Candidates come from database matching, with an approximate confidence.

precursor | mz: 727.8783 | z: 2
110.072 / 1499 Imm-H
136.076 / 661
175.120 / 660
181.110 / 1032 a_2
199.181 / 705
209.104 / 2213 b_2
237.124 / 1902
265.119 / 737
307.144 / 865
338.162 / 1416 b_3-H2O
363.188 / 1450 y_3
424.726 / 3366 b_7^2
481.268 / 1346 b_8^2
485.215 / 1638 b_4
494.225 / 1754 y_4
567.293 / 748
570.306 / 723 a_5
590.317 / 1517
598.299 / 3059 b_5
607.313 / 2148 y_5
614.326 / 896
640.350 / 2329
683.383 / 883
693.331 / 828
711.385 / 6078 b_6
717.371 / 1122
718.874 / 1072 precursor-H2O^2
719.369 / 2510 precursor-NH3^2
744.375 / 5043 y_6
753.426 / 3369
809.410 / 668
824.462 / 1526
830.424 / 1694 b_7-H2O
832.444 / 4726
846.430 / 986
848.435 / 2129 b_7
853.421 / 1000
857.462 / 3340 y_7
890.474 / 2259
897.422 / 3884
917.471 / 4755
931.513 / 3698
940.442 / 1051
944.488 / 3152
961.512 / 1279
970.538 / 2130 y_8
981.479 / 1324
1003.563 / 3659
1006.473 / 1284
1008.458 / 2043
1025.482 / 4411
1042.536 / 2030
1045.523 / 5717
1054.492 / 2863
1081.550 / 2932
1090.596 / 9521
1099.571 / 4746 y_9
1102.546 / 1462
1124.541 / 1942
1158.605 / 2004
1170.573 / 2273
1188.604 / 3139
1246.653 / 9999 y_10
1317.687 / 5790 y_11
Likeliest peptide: HAFEIIHLMTDK - secure
PTMs: none | Formula: C66H103N17O18S | Monoisotopic mass: 1453.7388 Da | Explained intensity: 42% | Cleavages seen: 9 of 11 | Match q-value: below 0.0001 | Precursor neutral mass: 1453.742 Da | Order not fixed by the main ion series: T10-K12

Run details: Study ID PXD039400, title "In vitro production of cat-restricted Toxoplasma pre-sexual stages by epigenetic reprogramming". Species in the dataset: Homo sapiens and Toxoplasma gondii RH. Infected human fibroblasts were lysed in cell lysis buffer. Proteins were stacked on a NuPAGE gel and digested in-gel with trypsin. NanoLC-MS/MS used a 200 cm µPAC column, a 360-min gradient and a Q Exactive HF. Recorded for this sample: strain: RH AP2XII-1 mAID / AP2XI-2 mAID; material: infected human foreskin fibroblast cells; genotype: AP2XII-1 and AP2XI-2 conditional double knockdown (auxin-inducible degron); treatment: indole-3-acetic acid (AP2 depletion); time: 48 h; medium: DMEM with 10% fetal bovine serum. Cleaved with trypsin. The experiment used Q Exactive HF as its mass spectrometer.